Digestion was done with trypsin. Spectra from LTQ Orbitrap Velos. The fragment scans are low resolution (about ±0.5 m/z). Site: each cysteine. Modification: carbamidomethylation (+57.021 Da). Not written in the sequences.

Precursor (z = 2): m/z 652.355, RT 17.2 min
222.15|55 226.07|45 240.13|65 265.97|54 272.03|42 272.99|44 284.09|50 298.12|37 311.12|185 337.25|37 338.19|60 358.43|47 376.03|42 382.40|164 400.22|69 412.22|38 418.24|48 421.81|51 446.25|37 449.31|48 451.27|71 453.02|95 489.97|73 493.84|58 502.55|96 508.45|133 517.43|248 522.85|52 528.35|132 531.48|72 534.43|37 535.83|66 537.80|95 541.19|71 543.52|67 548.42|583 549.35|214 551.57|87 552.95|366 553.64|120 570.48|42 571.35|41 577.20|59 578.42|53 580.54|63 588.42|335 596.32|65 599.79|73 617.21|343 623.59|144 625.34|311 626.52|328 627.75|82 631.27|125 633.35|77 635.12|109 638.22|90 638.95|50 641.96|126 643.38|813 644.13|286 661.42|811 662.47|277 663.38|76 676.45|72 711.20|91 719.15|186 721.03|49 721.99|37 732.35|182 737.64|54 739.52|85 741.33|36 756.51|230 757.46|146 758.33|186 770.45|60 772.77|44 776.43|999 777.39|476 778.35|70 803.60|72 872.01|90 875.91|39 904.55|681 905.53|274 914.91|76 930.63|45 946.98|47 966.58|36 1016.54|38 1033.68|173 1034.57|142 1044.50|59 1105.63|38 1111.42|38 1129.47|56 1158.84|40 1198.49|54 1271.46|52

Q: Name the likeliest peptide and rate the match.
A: AGAAEKDLPLYR
Estimated probability: 0.99
Other candidates: n/a

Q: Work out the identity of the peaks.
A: 338.19: y2; 400.22: b5; 451.27: y3; 453.02: y7^2; 508.45: y8-H2O^2; 517.43: y8^2; 528.35: b6; 548.42: y4; 549.35: y4+i; 552.95: y9^2; 588.42: y10^2; 617.21: y11^2; 625.34: b7-H2O; 661.42: y5; 662.47: y5+i; 739.52: b8-NH3; 756.51: b8; 757.46: b8+i; 776.43: y6; 777.39: y6+i; 904.55: y7; 905.53: y7+i; 966.58: b10; 1033.68: y8; 1034.57: y8+i